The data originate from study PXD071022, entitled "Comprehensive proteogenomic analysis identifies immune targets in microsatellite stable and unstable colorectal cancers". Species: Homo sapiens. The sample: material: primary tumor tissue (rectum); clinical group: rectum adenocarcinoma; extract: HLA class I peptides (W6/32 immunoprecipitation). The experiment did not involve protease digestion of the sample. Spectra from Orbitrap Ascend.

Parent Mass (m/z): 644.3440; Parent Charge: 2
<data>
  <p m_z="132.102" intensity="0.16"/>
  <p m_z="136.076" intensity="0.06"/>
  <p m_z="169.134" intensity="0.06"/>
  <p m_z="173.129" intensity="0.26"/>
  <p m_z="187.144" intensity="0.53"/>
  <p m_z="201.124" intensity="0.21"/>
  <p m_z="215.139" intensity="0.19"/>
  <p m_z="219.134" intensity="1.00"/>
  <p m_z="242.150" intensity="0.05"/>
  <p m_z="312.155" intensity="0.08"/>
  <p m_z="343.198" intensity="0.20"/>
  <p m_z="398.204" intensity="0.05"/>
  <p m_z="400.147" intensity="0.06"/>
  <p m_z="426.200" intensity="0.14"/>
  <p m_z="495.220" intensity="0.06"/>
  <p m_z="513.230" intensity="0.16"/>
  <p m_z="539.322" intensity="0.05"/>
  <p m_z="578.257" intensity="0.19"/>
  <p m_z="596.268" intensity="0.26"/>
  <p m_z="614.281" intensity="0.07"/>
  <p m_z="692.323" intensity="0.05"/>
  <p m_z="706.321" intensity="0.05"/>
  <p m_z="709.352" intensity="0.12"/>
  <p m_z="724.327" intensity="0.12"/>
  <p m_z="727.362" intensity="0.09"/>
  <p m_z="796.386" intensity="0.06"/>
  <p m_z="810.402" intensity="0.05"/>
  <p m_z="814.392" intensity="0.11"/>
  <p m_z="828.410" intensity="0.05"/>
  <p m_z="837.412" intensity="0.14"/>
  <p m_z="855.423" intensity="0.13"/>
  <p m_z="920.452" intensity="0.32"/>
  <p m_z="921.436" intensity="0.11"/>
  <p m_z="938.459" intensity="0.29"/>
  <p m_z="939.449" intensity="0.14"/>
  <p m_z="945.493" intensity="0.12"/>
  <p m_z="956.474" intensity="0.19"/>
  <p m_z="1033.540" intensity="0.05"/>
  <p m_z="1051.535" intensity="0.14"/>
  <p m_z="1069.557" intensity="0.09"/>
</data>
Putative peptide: TLQPVDNSTISL, firm, 99%
Modifications: none | Theoretical neutral mass: 1286.6718 Da | Precursor mass error: +1.3 ppm | Intensity explained: 65% | Protein: Calponin-3 (CNN3, Q15417) | Position in protein: 234-245 | Order taken from the database: T1-L2, P4-V5, D6-S8
Labelled peaks: 132.102 y1 | 219.134 y2 | 945.493 y9 | 215.139 b2 | 343.198 b3 | 539.322 b5 | 855.423 b8 | 956.474 b9 | 1069.557 b10 | 201.124 y2-H2O | 837.412 b8-H2O | 938.459 b9-H2O | 939.449 b9-NH3 | 1051.535 b10-H2O | 187.144 a2 | 242.150 int(LQ) | 312.155 int(PVD) | 426.200 int(PVDN) | 513.230 int(PVDNS) | 614.281 int(PVDNST)